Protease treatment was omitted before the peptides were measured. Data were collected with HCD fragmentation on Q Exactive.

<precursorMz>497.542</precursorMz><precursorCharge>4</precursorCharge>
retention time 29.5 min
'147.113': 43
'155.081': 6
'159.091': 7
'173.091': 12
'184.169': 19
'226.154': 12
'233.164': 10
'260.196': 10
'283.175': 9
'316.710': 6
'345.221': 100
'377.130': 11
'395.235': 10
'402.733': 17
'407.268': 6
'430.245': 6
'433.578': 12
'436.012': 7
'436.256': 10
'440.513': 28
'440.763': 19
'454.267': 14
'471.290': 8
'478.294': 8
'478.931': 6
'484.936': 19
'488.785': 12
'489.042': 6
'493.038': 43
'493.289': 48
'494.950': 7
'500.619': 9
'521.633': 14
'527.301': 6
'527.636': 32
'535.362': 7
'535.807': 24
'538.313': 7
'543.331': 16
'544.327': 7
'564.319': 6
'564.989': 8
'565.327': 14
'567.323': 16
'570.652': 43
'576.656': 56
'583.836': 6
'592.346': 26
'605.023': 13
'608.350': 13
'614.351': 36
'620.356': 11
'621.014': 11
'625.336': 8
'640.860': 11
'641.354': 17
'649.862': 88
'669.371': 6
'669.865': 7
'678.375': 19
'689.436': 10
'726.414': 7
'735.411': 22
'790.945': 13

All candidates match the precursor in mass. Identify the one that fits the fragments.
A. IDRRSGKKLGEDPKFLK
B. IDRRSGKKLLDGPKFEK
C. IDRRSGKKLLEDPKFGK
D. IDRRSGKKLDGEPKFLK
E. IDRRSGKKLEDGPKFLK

Choice E, IDRRSGKKLEDGPKFLK.

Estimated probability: 0.99
Ion assignments: 147.113 (y1), 260.196 (y2), 407.268 (y3), 535.362 (y4), 316.710 (y5++), 689.436 (y6), 345.221 (y6++), 402.733 (y7++), 440.513 (y15++++), 471.290 (b8++), 592.346 (b10++), 395.235 (b10+++), 649.862 (b11++), 433.578 (b11+++), 678.375 (b12++), 484.936 (b13+++), 790.945 (b14++), 527.636 (b14+++), 576.656 (b15+++), 614.351 (b16+++), 583.836 (b10-NH3++), 640.860 (b11-H2O++), 641.354 (b11-NH3++), 669.371 (b12-H2O++), 669.865 (b12-NH3++), 493.038 (p-H2O++++), 493.289 (p-NH3++++), 155.081 (int(GP)), 226.154 (int(PK)), 283.175 (int(GPK)), 430.245 (int(GPKF)), 440.763 (y15++++ 13C)